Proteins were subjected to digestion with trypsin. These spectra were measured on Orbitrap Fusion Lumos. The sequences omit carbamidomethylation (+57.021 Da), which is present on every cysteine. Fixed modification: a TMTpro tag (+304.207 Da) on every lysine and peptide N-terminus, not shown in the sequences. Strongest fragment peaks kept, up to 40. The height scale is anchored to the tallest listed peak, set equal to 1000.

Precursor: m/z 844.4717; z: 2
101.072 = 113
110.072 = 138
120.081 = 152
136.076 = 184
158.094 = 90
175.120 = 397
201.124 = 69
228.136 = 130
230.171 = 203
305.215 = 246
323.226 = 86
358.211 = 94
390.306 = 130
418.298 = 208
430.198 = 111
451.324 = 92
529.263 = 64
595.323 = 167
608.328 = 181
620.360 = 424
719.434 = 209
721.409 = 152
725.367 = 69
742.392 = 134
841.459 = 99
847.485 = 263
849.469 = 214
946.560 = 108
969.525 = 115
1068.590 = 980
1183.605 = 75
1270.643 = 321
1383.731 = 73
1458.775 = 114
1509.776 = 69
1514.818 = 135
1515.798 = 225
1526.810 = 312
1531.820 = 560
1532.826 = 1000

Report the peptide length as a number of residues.
12 residues in total.

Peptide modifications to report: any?
No, nothing to report.

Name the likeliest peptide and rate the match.
ISDVQVFGYSLR
ID confidence: 99%
Runners-up: none in contention

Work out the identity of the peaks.
1068.590 -> y9; 620.360 -> b3; 175.120 -> y1; 1270.643 -> y11; 847.485 -> b5; 305.215 -> cleaved tag; 719.434 -> b4; 418.298 -> b1; 136.076 -> imm Y; 595.323 -> y5; 120.081 -> imm F; 742.392 -> y6; 228.136 -> internal VQ; 390.306 -> a1; 969.525 -> y8; 101.072 -> imm Q; 430.198 -> internal SDVQ; 946.560 -> b6; 841.459 -> y7; 358.211 -> y3-NH3; 158.094 -> y1-NH3; 1183.605 -> y10; 1383.731 -> b10-NH3; 201.124 -> internal SL; 725.367 -> y6-NH3

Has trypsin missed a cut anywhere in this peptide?
No site was missed.